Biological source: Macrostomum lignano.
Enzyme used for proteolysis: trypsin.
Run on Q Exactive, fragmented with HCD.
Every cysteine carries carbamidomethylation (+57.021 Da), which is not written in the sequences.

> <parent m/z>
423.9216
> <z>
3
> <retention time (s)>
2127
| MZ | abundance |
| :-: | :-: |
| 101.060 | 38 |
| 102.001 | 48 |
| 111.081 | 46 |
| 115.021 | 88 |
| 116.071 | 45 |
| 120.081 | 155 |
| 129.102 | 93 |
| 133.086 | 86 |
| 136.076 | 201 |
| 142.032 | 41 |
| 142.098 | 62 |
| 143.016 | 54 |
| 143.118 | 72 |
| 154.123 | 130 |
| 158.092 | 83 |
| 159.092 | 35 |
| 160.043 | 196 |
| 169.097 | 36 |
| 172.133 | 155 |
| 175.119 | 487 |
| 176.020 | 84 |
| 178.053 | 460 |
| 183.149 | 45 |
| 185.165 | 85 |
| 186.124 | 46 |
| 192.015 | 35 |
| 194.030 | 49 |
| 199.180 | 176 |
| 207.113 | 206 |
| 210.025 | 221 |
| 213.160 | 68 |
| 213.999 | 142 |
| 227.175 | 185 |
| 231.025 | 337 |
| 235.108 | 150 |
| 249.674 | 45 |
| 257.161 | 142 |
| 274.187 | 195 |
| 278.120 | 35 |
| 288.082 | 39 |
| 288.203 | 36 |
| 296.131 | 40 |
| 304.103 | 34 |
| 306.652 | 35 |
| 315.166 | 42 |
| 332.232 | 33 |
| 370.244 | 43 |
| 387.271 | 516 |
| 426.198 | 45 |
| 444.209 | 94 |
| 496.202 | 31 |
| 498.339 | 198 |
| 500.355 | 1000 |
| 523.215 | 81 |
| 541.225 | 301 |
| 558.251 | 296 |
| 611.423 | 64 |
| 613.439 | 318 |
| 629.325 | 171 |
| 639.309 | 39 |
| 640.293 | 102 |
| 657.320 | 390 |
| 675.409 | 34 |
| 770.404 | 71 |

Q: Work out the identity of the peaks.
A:
m/z 500.355: y4
m/z 387.271: y3
m/z 175.119: y1
m/z 657.320: b6
m/z 613.439: y5
m/z 541.225: b5-NH3
m/z 558.251: b5
m/z 274.187: y2
m/z 227.175: internal LL
m/z 199.180: internal LL-CO
m/z 629.325: a6
m/z 257.161: y2-NH3
m/z 640.293: b6-NH3
m/z 444.209: b4
m/z 185.165: internal VL-CO
m/z 158.092: y1-NH3
m/z 770.404: b7
m/z 213.160: internal VL
m/z 186.124: b2
m/z 426.198: b4-H2O
m/z 370.244: y3-NH3
m/z 315.166: b3
m/z 639.309: b6-H2O
m/z 169.097: b2-NH3

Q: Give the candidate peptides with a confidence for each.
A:
- KGEENVLLLVR (0.99)

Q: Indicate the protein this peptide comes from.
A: RWD domain-containing protein (BOX15_Mlig034055g1, A0A267EQ14), residues 97 to 107; the same sequence is also encoded elsewhere (other genes: 3).

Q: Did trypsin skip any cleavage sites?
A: Yes, 1: after K1.

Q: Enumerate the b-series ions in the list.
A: b2, b3, b4, b5, b6 and b7.